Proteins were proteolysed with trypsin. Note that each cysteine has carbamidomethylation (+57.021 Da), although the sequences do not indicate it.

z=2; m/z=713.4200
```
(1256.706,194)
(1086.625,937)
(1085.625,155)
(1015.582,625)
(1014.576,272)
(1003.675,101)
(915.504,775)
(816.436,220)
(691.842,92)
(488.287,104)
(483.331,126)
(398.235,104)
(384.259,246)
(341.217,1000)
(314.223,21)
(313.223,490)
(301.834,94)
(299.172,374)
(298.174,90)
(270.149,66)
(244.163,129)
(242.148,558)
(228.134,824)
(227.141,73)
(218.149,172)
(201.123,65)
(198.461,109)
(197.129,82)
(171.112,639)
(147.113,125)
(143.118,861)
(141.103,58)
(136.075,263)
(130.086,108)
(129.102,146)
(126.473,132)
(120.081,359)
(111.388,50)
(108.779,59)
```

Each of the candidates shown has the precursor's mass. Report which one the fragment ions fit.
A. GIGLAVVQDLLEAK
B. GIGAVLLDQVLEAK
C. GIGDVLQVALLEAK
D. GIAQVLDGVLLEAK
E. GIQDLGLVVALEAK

Option A.

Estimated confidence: near certain
Assignments:
y1-H2O 129.102
y1-NH3 130.086
a2 143.118
y1 147.113
b2 171.112
y2-NH3 201.123
y2 218.149
b3 228.134
int GLA 242.148
a4 313.223
b4 341.217
y7 816.436
y8 915.504
y9 1014.576
y10 1085.625